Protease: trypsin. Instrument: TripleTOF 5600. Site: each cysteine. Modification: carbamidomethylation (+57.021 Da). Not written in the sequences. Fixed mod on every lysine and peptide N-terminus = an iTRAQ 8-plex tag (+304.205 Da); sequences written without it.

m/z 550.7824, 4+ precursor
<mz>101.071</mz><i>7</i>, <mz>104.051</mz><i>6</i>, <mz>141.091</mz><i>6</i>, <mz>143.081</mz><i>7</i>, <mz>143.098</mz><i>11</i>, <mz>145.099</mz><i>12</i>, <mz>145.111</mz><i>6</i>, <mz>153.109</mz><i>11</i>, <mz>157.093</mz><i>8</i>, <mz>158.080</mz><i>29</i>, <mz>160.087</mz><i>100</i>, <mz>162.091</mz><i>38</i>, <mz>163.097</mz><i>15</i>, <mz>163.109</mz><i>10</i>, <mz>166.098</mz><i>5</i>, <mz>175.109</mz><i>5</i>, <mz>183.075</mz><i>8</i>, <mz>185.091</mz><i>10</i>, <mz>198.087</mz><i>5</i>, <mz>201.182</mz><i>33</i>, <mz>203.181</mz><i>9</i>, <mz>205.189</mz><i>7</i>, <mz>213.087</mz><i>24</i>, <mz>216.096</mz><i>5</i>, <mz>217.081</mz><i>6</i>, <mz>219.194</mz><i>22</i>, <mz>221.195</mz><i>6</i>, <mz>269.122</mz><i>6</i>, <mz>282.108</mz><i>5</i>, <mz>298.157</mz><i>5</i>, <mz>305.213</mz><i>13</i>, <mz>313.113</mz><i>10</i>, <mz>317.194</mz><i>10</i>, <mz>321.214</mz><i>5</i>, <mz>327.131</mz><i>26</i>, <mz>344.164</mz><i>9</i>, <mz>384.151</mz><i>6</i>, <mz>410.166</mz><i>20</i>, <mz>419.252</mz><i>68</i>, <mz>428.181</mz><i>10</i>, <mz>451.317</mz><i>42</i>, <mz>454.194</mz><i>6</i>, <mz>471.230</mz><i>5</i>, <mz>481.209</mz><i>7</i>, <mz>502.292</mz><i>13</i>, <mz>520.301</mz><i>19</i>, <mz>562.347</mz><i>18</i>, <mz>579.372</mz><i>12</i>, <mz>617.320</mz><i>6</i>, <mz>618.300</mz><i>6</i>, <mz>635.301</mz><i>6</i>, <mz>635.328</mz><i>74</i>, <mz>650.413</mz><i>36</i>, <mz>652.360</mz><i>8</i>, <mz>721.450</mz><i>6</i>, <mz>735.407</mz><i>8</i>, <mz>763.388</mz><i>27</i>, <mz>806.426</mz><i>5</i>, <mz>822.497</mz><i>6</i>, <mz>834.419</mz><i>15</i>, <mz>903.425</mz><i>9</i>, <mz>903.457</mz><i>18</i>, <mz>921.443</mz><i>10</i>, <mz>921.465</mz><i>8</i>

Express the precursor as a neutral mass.
The value is 2199.100 Da, the product of (m/z − 1.00728) and 4.

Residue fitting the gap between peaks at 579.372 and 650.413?
Measured gap 71.041 versus residue mass 71.037: a match to alanine (A).

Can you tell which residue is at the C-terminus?
Lysine, symbol K.

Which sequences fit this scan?
NTDQASMPDNTAAQK (prob. 99%)

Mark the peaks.
451.317 [y1], 579.372 [y2], 650.413 [y3], 721.450 [y4], 822.497 [y5], 419.252 [b1], 520.301 [b2], 635.328 [b3], 763.388 [b4], 834.419 [b5], 921.465 [b6], 562.347 [y2-NH3], 317.194 [y3-NH3 2+], 502.292 [b2-H2O], 617.320 [b3-H2O], 618.300 [b3-NH3], 806.426 [a5], 143.081 [AA internal], 185.091 [PD-CO internal], 198.087 [NT-H2O internal], 213.087 [PD internal], 216.096 [NT internal], 217.081 [TD internal], 327.131 [PDN internal], 101.071 [Imm-Q], 104.051 [Imm-M], 305.213 [whole tag]

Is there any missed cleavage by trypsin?
No.

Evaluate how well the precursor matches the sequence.
A theoretical m/z of 550.7836 puts the error at -2.1 ppm.

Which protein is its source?
Myosin-11 (Myh11, O08638), residues 366 to 380 (other genes whose proteins hold it: 1).

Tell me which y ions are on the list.
y1, y2, y3, y4 and y5.